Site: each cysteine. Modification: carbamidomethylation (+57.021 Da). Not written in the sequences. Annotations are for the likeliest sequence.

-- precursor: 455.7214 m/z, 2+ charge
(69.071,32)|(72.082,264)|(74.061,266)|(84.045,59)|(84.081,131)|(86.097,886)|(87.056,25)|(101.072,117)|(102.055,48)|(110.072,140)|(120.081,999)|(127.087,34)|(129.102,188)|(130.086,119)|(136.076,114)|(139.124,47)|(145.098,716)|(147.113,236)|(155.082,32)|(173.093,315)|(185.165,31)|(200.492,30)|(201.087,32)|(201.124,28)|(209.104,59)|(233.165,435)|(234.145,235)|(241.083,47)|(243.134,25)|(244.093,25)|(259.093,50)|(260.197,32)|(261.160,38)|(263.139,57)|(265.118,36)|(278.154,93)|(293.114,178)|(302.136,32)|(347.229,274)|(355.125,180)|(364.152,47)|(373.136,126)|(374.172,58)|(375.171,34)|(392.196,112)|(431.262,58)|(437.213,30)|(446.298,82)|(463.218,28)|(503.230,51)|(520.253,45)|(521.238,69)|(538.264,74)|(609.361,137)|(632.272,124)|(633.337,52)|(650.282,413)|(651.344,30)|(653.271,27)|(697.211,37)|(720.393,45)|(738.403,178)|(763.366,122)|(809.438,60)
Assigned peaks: [(147.113, "y1 +K"), (278.154, "y2 +M"), (392.196, "y3 +N"), (521.238, "y4 +E"), (650.282, "y5 +E"), (763.366, "y6 +I"), (261.160, "b2 +FI"), (129.102, "y1-H2O"), (130.086, "y1-NH3"), (375.171, "y3-NH3"), (503.230, "y4-H2O"), (632.272, "y5-H2O"), (233.165, "a2"), (241.083, "int EE-H2O"), (243.134, "int IE"), (244.093, "int EN"), (259.093, "int EE"), (355.125, "int EEN-H2O"), (373.136, "int EEN"), (84.045, "imm(E-H2O)"), (84.081, "imm(K-NH3)"), (86.097, "imm(L/I)"), (87.056, "imm(N)"), (102.055, "imm(E)"), (120.081, "imm(F)")]
Possible sequences: {"FIEENMK": "very strong"}
Molecular formula: C40H63N9O13S
Calculated monoisotopic mass: 909.4266 Da
Mass error: +1.8 ppm
Share of listed intensity explained: 53%
Bond coverage: 6 of 6
Source protein: FprA family A-type flavoprotein (FUT82_13570, A0A0B7GWN0)
Position in protein: 362-368
Precursor neutral mass: 909.428 Da
Residues the ladder does not order: none

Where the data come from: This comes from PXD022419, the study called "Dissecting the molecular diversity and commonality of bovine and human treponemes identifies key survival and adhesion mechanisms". Sample conditions: organism: Treponema phagedenis; material: cell pellet. Protein cleavage by trypsin. Spectra were acquired on Q Exactive.